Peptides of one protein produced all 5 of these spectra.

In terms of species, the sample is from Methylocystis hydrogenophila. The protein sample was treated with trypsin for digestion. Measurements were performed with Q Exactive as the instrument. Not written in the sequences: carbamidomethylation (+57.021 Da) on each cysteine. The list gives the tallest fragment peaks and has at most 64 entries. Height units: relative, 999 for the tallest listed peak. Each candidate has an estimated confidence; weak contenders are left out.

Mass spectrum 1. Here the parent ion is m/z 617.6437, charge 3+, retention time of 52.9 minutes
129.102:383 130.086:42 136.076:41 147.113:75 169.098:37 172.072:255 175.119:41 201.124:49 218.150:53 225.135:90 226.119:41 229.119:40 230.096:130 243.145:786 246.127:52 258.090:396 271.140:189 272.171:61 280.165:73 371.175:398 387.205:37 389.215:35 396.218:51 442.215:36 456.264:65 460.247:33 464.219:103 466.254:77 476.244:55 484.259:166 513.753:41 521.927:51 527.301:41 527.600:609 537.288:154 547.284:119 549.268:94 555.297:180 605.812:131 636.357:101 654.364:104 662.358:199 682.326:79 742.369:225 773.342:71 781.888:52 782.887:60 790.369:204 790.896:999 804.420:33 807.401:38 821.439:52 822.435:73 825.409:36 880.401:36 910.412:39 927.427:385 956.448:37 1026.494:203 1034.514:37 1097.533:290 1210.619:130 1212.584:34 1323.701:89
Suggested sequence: GGGVPCLIAVHQDASGNAK
Estimated confidence: 0.99
Peak labels:
129.102 383 y1-H2O
130.086 42 y1-NH3
136.076 41 unknown
147.113 75 y1
169.098 37 unknown
172.072 255 b3
175.119 41 unknown
201.124 49 y2-NH3
218.150 53 y2
225.135 90 unknown
226.119 41 unknown
229.119 40 unknown
230.096 130 internal-PC-CO
243.145 786 a4
246.127 52 unknown
258.090 396 internal-PC
271.140 189 b4
272.171 61 unknown
280.165 73 unknown
371.175 398 internal-PCL
387.205 37 internal-CLI
389.215 35 y4
396.218 51 unknown
442.215 36 unknown
456.264 65 unknown
460.247 33 unknown
464.219 103 y9^2
466.254 77 unknown
476.244 55 y5
484.259 166 internal-PCLI
513.753 41 y10^2
521.927 51 unknown
527.301 41 unknown
527.600 609 unknown
537.288 154 unknown
547.284 119 y6
549.268 94 y11^2
555.297 180 internal-PCLIA
605.812 131 y12^2
636.357 101 unknown
654.364 104 internal-PCLIAV
662.358 199 y13^2
682.326 79 unknown
742.369 225 y14^2
773.342 71 y8-NH3
781.888 52 y15-H2O^2
782.887 60 unknown
790.369 204 y8
790.896 999 y15^2
804.420 33 unknown
807.401 38 unknown
821.439 52 unknown
822.435 73 unknown
825.409 36 unknown
880.401 36 unknown
910.412 39 unknown
927.427 385 y9
956.448 37 unknown
1026.494 203 y10
1034.514 37 unknown
1097.533 290 y11
1210.619 130 y12
1212.584 34 unknown
1323.701 89 y13
Another precursor seems to contribute: GPVGHAFASMAGQVAGHPR (3+), giving y1 175.119, y2 272.171, y4 466.254, y5 537.288, y6 636.357, y8 821.439

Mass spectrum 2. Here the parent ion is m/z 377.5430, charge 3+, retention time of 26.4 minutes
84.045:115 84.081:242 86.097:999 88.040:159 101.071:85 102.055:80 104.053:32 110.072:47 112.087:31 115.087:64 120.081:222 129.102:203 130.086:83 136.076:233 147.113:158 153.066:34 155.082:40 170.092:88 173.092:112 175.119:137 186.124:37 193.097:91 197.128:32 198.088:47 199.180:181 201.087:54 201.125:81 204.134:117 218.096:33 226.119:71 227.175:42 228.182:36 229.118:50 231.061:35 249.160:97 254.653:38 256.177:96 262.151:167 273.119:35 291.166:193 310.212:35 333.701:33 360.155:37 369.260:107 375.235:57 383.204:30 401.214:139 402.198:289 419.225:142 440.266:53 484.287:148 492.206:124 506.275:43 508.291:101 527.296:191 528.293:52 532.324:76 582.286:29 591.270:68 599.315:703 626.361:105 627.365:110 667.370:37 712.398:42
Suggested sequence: RVLDDIQSGK
Estimated confidence: 0.99
Peak labels:
84.045 115 imm. Q-NH3
84.081 242 imm. K-NH3
86.097 999 imm. L/I
88.040 159 imm. D
101.071 85 imm. Q
102.055 80 unknown
104.053 32 unknown
110.072 47 unknown
112.087 31 imm. R-NH3
115.087 64 unknown
120.081 222 b2-NH3^2
129.102 203 y1-H2O
130.086 83 y1-NH3
136.076 233 unknown
147.113 158 y1
153.066 34 unknown
155.082 40 unknown
170.092 88 unknown
173.092 112 unknown
175.119 137 unknown
186.124 37 y2-H2O
193.097 91 unknown
197.128 32 unknown
198.088 47 unknown
199.180 181 unknown
201.087 54 unknown
201.125 81 internal-LD-CO
204.134 117 y2
218.096 33 unknown
226.119 71 unknown
227.175 42 unknown
228.182 36 a2
229.118 50 internal-LD
231.061 35 internal-DD
249.160 97 unknown
254.653 38 unknown
256.177 96 b2
262.151 167 unknown
273.119 35 internal-QSG
291.166 193 y3
310.212 35 unknown
333.701 33 unknown
360.155 37 unknown
369.260 107 b3
375.235 57 unknown
383.204 30 unknown
401.214 139 y4-H2O
402.198 289 y4-NH3
419.225 142 y4
440.266 53 unknown
484.287 148 b4
492.206 124 unknown
506.275 43 unknown
508.291 101 unknown
527.296 191 unknown
528.293 52 unknown
532.324 76 unknown
582.286 29 b5-NH3
591.270 68 unknown
599.315 703 b5
626.361 105 unknown
627.365 110 unknown
667.370 37 unknown
712.398 42 b6

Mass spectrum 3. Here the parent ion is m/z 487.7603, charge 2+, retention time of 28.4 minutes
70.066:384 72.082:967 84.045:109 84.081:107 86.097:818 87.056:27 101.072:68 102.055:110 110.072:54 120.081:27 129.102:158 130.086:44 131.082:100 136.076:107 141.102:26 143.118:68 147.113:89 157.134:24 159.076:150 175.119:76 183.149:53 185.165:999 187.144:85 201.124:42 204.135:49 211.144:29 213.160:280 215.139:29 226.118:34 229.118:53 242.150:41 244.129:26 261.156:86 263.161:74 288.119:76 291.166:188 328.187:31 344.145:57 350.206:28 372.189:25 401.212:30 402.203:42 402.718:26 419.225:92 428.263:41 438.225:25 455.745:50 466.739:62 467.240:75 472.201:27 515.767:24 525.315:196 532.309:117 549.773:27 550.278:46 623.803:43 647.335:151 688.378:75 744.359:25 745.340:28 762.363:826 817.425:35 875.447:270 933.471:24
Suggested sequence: VLDDIQSGK
Estimated confidence: 0.99
Peak labels:
70.066 384 unknown
72.082 967 imm. V
84.045 109 imm. Q-NH3
84.081 107 imm. K-NH3
86.097 818 imm. L/I
87.056 27 unknown
101.072 68 imm. Q
102.055 110 unknown
110.072 54 unknown
120.081 27 unknown
129.102 158 y1-H2O
130.086 44 y1-NH3
131.082 100 unknown
136.076 107 unknown
141.102 26 unknown
143.118 68 unknown
147.113 89 y1
157.134 24 unknown
159.076 150 unknown
175.119 76 unknown
183.149 53 unknown
185.165 999 a2
187.144 85 unknown
201.124 42 internal-LD-CO
204.135 49 y2
211.144 29 unknown
213.160 280 b2
215.139 29 unknown
226.118 34 unknown
229.118 53 internal-LD
242.150 41 internal-IQ
244.129 26 unknown
261.156 86 unknown
263.161 74 unknown
288.119 76 unknown
291.166 188 y3
328.187 31 b3
344.145 57 internal-LDD
350.206 28 unknown
372.189 25 unknown
401.212 30 y4-H2O
402.203 42 y4-NH3
402.718 26 unknown
419.225 92 y4
428.263 41 unknown
438.225 25 y8^2
455.745 50 unknown
466.739 62 unknown
467.240 75 unknown
472.201 27 internal-DDIQ
515.767 24 unknown
525.315 196 unknown
532.309 117 y5
549.773 27 unknown
550.278 46 unknown
623.803 43 unknown
647.335 151 y6
688.378 75 unknown
744.359 25 y7-H2O
745.340 28 y7-NH3
762.363 826 y7
817.425 35 unknown
875.447 270 y8
933.471 24 unknown

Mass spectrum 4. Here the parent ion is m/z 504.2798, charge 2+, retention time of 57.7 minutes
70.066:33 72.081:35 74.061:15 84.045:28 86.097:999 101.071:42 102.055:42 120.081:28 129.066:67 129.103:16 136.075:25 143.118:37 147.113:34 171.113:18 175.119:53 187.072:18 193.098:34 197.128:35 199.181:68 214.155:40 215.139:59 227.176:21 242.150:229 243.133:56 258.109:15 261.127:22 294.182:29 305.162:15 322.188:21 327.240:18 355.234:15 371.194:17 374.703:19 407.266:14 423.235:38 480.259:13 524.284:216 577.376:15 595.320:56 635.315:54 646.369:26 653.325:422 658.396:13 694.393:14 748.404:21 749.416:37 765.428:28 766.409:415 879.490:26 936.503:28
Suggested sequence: AGIIETTFR
Estimated confidence: 0.99
Peak labels:
70.066 33 unknown
72.081 35 unknown
74.061 15 imm. T
84.045 28 imm. E-H2O
86.097 999 imm. L/I
101.071 42 a2
102.055 42 imm. E
120.081 28 imm. F
129.066 67 b2
129.103 16 unknown
136.075 25 unknown
143.118 37 internal-GI-CO
147.113 34 unknown
171.113 18 internal-GI
175.119 53 y1
187.072 18 unknown
193.098 34 unknown
197.128 35 unknown
199.181 68 internal-II-CO
214.155 40 a3
215.139 59 internal-IE-CO
227.176 21 internal-II
242.150 229 b3
243.133 56 internal-IE
258.109 15 unknown
261.127 22 unknown
294.182 29 unknown
305.162 15 y2-NH3
322.188 21 y2
327.240 18 a4
355.234 15 b4
371.194 17 unknown
374.703 19 y6-H2O^2
407.266 14 unknown
423.235 38 y3
480.259 13 unknown
524.284 216 y4
577.376 15 unknown
595.320 56 unknown
635.315 54 y5-H2O
646.369 26 unknown
653.325 422 y5
658.396 13 unknown
694.393 14 unknown
748.404 21 y6-H2O
749.416 37 unknown
765.428 28 unknown
766.409 415 y6
879.490 26 y7
936.503 28 unknown

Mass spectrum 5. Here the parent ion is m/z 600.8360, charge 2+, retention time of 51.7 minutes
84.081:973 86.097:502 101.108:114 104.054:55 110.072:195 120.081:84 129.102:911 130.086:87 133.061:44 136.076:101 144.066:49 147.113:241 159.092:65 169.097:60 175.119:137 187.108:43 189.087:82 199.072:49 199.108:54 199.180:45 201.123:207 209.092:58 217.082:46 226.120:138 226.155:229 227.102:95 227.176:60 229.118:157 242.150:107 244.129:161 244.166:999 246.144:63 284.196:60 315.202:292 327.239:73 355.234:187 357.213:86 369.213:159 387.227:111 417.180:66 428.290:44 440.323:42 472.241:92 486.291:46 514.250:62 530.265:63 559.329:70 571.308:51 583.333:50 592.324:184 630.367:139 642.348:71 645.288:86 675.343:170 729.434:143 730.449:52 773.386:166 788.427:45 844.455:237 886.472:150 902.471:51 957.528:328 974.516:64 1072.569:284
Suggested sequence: KDIDVAMIAPK
Estimated confidence: 0.99
Peak labels:
84.081 973 imm. K-NH3
86.097 502 imm. L/I
101.108 114 a1
104.054 55 imm. M
110.072 195 unknown
120.081 84 unknown
129.102 911 y1-H2O
130.086 87 y1-NH3
133.061 44 unknown
136.076 101 unknown
144.066 49 unknown
147.113 241 y1
159.092 65 unknown
169.097 60 internal-AP
175.119 137 unknown
187.108 43 unknown
189.087 82 unknown
199.072 49 unknown
199.108 54 unknown
199.180 45 unknown
201.123 207 internal-DI-CO
209.092 58 unknown
217.082 46 unknown
226.120 138 b2-H2O
226.155 229 y2-H2O
227.102 95 b2-NH3
227.176 60 unknown
229.118 157 internal-DI
242.150 107 unknown
244.129 161 b2
244.166 999 y2
246.144 63 unknown
284.196 60 unknown
315.202 292 y3
327.239 73 unknown
355.234 187 unknown
357.213 86 b3
369.213 159 unknown
387.227 111 unknown
417.180 66 internal-DVAM
428.290 44 y4
440.323 42 unknown
472.241 92 b4
486.291 46 unknown
514.250 62 unknown
530.265 63 unknown
559.329 70 y5
571.308 51 b5
583.333 50 unknown
592.324 184 precursor-NH3^2
630.367 139 y6
642.348 71 b6
645.288 86 unknown
675.343 170 unknown
729.434 143 y7
730.449 52 unknown
773.386 166 b7
788.427 45 unknown
844.455 237 y8
886.472 150 b8
902.471 51 unknown
957.528 328 unknown
974.516 64 unknown
1072.569 284 y10

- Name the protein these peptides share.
  Ketol-acid reductoisomerase (NADP(+)) (ilvC, A0A3G8MA55, Methylocystis rosea).

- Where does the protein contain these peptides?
  KDIDVAMIAPK (121-131), GGGVPCLIAVHQDASGNAK (144-162), AGIIETTFR (177-185), RVLDDIQSGK (277-286), VLDDIQSGK (278-286).

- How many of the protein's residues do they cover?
  14% of the sequence (49 out of 339 residues).